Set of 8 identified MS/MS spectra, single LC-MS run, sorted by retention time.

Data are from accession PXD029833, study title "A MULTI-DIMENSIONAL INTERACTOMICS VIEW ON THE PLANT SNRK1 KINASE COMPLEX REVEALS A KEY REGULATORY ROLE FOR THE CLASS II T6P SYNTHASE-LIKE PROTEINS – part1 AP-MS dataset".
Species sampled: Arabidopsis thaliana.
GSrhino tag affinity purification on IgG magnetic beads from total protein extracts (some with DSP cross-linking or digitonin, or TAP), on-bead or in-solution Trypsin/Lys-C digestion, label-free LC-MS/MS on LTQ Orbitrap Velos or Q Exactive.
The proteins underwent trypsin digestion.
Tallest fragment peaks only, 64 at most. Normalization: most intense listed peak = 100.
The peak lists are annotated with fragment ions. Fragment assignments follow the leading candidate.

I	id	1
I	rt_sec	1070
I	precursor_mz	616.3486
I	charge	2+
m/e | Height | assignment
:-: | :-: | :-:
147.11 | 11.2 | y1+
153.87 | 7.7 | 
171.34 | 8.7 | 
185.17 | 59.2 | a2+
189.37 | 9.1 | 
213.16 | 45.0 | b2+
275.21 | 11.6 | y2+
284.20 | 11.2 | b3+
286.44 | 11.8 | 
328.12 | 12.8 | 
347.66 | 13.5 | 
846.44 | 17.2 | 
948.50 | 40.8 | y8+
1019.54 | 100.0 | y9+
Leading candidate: VLASTNEELKK 0.90
Elemental formula: C53H94N14O19; Precursor mass error: +0.6 ppm; Bond coverage: 4 of 10

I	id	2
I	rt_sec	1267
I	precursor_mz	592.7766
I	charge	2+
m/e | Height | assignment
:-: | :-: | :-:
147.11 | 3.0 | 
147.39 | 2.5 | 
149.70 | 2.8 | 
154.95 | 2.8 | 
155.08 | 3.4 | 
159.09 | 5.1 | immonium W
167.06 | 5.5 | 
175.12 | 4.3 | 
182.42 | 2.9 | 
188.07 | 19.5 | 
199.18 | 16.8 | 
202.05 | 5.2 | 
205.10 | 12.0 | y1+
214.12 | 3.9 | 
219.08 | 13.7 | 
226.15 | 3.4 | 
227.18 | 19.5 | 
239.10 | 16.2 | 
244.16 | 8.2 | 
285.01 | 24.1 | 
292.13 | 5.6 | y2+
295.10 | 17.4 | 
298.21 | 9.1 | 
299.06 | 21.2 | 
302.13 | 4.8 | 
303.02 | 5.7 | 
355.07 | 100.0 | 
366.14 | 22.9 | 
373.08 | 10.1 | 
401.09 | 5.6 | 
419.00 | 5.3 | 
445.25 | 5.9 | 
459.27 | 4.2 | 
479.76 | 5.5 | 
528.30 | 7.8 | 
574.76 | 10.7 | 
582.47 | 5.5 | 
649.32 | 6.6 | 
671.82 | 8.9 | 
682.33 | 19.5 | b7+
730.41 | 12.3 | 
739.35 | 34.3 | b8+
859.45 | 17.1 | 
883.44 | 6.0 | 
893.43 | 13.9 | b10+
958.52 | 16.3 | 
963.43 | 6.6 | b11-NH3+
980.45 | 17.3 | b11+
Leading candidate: RPAAGNDGPGSW 0.90
Elemental formula: C50H73N17O17; Precursor mass error: +1.4 ppm; Bond coverage: 4 of 11; Taxon: Arabidopsis thaliana

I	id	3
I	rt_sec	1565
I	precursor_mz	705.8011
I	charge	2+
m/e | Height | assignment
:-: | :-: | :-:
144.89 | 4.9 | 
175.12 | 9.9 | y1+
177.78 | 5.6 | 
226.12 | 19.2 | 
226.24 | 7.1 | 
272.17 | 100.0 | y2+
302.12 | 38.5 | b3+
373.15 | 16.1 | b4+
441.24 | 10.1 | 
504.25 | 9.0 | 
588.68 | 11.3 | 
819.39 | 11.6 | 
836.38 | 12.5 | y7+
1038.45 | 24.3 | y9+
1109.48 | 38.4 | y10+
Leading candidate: [Acetyl]-AGMASDGTQYDPR 0.90
Elemental formula: C57H87N17O23S; Precursor mass error: -0.4 ppm; Bond coverage: 5 of 12

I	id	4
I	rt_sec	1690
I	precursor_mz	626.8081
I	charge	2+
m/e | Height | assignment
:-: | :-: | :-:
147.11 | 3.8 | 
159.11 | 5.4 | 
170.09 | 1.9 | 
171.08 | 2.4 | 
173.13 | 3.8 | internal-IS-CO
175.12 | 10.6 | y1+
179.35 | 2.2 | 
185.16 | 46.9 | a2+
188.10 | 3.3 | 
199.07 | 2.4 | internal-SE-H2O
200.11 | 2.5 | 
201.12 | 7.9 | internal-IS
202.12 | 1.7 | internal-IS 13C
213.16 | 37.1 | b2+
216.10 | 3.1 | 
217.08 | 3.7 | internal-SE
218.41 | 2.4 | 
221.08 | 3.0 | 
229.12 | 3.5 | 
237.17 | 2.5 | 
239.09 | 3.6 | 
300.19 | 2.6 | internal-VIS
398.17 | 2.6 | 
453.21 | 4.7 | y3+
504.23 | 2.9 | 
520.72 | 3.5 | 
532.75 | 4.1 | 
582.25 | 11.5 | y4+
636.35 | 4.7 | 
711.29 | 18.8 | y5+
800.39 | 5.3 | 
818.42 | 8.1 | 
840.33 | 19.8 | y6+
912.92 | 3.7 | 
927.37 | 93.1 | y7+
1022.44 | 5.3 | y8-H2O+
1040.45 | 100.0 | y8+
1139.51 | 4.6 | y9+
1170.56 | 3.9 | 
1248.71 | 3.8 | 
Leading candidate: LVISEEEYDR 0.99
Elemental formula: C54H85N13O21; Precursor mass error: +2.7 ppm; Bond coverage: 8 of 9

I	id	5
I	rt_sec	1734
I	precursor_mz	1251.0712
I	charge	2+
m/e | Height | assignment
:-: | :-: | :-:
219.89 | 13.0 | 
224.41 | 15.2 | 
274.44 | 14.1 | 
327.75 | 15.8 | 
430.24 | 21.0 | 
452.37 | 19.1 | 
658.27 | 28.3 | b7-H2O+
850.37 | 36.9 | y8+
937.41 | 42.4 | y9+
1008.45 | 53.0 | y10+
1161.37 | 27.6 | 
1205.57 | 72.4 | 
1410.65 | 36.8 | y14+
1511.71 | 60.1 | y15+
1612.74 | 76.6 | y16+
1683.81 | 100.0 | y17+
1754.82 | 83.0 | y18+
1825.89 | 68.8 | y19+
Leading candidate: SETTADAAAATTTTTVASGSSDEDLK 0.90
Elemental formula: C99H165N27O48; Precursor mass error: -0.9 ppm; Bond coverage: 9 of 25; Taxon: Arabidopsis thaliana

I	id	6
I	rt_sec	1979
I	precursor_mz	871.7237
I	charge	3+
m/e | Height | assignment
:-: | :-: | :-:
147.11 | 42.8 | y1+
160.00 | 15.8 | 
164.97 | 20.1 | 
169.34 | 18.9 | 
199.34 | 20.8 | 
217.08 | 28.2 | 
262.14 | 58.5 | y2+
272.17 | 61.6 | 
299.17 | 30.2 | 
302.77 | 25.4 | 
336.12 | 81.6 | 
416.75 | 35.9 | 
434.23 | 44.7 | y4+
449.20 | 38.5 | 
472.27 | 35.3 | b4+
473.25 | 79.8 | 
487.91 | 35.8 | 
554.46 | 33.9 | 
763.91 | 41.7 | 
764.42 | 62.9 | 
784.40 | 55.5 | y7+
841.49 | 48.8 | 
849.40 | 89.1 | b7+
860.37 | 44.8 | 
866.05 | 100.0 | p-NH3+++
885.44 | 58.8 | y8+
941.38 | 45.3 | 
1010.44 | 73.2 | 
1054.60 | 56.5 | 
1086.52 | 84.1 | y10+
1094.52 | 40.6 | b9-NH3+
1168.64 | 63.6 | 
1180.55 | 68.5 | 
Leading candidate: KLETFDDYVDDADNSTHNVTADK 0.90
Elemental formula: C110H165N29O45; Precursor mass error: -0.8 ppm; Bond coverage: 8 of 22

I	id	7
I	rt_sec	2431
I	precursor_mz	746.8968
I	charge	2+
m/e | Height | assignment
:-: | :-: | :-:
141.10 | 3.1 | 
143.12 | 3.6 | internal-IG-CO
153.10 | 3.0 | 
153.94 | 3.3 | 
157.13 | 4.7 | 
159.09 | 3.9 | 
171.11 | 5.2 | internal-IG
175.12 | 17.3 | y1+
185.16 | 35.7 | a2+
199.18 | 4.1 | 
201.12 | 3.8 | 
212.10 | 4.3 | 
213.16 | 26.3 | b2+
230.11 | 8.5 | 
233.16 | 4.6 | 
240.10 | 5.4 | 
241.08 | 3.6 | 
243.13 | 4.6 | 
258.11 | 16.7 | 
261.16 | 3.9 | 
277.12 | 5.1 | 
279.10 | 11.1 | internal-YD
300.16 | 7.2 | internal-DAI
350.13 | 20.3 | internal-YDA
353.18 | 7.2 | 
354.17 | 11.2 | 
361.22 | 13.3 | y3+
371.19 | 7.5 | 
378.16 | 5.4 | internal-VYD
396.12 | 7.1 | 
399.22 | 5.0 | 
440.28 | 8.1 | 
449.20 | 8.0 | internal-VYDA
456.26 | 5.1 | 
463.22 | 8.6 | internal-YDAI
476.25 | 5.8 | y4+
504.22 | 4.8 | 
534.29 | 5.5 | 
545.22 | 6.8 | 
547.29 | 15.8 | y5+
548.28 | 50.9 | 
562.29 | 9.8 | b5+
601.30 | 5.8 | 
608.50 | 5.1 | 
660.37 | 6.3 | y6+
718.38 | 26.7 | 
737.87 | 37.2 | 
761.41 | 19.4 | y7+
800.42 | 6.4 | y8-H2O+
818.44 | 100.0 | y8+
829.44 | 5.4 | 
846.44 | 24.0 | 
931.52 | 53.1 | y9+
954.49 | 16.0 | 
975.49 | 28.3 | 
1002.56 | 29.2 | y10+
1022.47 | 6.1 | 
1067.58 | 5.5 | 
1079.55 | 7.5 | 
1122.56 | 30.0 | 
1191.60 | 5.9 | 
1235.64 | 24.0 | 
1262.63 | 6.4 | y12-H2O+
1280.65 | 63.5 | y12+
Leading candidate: IVYDAIGTLADSVR 0.90
Elemental formula: C66H109N17O22; Precursor mass error: -9.5 ppm; Bond coverage: 10 of 13
Likely also present: QELFEQGLPFER [z=2] - 258.11 = b2+, 371.19 = b3+, 548.28 = y4+, 975.49 = y8+, 1122.56 = y9+, 1235.64 = y10+

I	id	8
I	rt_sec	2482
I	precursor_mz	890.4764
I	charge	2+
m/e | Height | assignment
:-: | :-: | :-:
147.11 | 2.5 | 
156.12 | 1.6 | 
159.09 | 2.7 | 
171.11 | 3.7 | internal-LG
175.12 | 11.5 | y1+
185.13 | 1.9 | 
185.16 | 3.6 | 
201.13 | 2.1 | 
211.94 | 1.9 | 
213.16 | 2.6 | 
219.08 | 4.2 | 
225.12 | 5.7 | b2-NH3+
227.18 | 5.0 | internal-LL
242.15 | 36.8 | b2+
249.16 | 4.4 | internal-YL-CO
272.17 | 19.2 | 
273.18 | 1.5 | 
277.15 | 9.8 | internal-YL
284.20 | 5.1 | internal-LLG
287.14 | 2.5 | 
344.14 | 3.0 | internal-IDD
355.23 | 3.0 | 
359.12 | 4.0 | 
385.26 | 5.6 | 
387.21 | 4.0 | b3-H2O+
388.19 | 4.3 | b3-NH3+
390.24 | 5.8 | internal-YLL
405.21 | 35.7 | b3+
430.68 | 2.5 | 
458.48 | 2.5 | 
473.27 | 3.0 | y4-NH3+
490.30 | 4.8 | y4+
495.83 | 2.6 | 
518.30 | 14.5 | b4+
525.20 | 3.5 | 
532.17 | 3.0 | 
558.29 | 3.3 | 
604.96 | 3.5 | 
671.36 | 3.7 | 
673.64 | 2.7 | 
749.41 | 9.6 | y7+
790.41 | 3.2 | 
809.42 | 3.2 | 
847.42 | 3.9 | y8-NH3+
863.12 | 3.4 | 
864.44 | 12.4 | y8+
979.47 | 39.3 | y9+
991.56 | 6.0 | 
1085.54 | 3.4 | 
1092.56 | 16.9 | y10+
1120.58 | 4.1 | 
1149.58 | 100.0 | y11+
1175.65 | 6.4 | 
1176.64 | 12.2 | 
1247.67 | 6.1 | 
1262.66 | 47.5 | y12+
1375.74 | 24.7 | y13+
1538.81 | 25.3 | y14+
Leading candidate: LQYLLGIDDSTATTLR 0.99
Elemental formula: C78H130N20O27; Precursor mass error: -1.8 ppm; Bond coverage: 10 of 15; Taxon: Arabidopsis thaliana